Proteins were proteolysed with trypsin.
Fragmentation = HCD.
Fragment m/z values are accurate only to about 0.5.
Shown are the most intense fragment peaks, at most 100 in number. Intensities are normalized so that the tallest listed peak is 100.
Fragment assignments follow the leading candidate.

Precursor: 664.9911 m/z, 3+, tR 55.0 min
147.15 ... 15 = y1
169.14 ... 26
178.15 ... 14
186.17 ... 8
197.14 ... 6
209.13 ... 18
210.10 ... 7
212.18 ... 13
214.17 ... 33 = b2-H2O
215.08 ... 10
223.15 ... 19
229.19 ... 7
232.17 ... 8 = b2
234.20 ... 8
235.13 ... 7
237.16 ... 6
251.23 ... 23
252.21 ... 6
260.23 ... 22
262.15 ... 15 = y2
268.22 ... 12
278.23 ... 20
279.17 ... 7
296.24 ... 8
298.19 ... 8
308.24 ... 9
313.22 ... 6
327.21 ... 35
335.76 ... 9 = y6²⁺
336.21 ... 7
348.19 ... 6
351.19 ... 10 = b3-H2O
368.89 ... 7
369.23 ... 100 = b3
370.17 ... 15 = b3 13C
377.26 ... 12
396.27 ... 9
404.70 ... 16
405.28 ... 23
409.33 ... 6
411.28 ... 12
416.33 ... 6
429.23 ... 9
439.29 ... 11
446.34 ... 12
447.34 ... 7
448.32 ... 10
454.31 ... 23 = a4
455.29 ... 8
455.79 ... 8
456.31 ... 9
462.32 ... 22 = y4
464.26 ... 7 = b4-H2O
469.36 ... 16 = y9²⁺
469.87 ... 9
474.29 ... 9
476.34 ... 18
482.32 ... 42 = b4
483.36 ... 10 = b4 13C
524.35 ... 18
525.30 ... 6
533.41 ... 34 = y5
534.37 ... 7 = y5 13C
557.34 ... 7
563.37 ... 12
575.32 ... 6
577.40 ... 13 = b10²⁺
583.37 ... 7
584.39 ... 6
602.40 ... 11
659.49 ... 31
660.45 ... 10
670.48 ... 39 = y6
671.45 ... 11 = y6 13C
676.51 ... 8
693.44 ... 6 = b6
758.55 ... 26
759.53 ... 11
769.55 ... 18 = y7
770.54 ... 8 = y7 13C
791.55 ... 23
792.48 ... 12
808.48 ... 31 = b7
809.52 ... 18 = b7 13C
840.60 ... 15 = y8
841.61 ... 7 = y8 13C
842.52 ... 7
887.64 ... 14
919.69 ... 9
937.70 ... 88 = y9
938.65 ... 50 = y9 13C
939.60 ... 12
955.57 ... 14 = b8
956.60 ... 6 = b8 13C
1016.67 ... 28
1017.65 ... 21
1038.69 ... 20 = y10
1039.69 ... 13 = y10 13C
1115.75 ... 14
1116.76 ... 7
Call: AC(cam)HLPNDFTPAVHASLDK (0.99)
Elemental formula: C87H133N25O27S; Calculated mass: 1991.9523 Da; Matched intensity: 47%; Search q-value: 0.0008; Measured neutral mass: 1991.951 Da